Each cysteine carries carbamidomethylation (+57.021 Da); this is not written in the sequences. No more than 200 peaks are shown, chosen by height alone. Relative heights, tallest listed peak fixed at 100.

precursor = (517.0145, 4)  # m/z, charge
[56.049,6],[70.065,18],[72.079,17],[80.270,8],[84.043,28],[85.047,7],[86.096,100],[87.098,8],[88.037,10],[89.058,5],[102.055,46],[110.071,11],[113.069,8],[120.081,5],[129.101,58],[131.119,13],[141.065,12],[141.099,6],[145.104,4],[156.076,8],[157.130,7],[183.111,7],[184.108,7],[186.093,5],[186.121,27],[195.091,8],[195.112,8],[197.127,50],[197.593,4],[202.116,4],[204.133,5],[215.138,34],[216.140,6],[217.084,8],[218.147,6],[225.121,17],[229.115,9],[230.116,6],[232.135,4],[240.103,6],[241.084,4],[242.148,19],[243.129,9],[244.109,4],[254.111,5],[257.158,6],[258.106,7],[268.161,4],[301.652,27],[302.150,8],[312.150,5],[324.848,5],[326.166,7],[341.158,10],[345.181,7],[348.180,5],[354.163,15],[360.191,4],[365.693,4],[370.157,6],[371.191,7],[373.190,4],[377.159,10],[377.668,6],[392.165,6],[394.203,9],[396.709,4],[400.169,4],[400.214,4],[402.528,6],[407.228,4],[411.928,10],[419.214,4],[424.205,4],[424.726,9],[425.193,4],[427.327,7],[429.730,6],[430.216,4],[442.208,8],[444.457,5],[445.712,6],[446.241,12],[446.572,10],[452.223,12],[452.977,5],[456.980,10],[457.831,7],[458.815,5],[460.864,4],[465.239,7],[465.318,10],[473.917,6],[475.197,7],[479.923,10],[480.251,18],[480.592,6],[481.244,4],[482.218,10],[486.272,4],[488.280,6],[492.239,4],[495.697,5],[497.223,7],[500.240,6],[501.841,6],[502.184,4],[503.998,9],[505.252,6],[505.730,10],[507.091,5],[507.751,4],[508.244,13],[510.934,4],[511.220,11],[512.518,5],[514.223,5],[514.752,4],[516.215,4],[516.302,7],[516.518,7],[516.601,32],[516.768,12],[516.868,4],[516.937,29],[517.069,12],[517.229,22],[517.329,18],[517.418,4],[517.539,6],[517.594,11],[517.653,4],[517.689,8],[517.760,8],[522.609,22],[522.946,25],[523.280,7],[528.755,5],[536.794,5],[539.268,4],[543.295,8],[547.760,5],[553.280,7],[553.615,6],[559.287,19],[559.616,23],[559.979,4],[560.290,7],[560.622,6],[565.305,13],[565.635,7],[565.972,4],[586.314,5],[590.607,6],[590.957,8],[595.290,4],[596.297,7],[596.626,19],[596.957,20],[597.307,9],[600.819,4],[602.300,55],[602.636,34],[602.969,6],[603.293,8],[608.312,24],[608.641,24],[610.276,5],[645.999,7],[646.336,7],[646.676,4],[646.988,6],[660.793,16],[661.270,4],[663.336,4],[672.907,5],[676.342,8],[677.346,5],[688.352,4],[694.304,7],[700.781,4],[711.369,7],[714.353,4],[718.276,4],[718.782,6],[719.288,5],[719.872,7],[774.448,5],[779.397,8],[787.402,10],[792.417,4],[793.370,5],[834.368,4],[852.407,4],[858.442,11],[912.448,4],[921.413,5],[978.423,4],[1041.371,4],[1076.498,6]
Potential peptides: {"ELEQQTHEVLAGKPPTCK": 0.99}
Molecular formula: C88H145N25O30S; Precursor error: -1.0 ppm; Intensity explained: 38%; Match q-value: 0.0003; Protein match: aspartate-semialdehyde dehydrogenase (L484_005522, W9R0S2); Position in protein: 210-227; Precursor neutral mass: 2064.029 Da
Identified fragments:
mz,ion
70.065,Imm-P
72.079,Imm-V
84.043,Imm-E-H2O
86.096,Imm-L/I
87.098,Imm-L/I+i
102.055,a1
110.071,Imm-H
129.101,y1-H2O
215.138,a2
216.140,a2+i
225.121,b2-H2O
242.148,LAG internal
243.129,b2
301.652,y5(2+)
354.163,b3-H2O
365.693,y6(2+)
371.191,LEQ internal
394.203,y7(2+)
425.193,b7-NH3(2+)
429.730,y8(2+)
446.241,y12(3+)
446.572,y12(3+)+i
479.923,y13(3+)
482.218,b4-H2O
486.272,y9(2+)
500.240,b4
505.252,y4
512.518,precursor-H2O(4+)
522.609,y14(3+)
522.946,y14(3+)+i
523.280,y14(3+)+2i
547.760,b9(2+)
553.280,b15(3+)
553.615,b15(3+)+i
565.305,y15(3+)
565.635,y15(3+)+i
565.972,y15(3+)+2i
595.290,b10-H2O(2+)
602.300,y5
608.312,y16(3+)
610.276,b5-H2O
645.999,y17(3+)
646.336,y17(3+)+i
646.676,y17(3+)+2i
787.402,y7
858.442,y8
978.423,b8-NH3
1076.498,b9-H2O

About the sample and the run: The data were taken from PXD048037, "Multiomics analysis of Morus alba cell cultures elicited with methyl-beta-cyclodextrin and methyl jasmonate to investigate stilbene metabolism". Taxon: Morus alba. The sample: material: suspension culture cells; extract: total protein, phenol extraction, tryptic digest; time: 72 h. Protease: trypsin. Acquisition: CID on 6550 iFunnel Q-TOF LC/MS.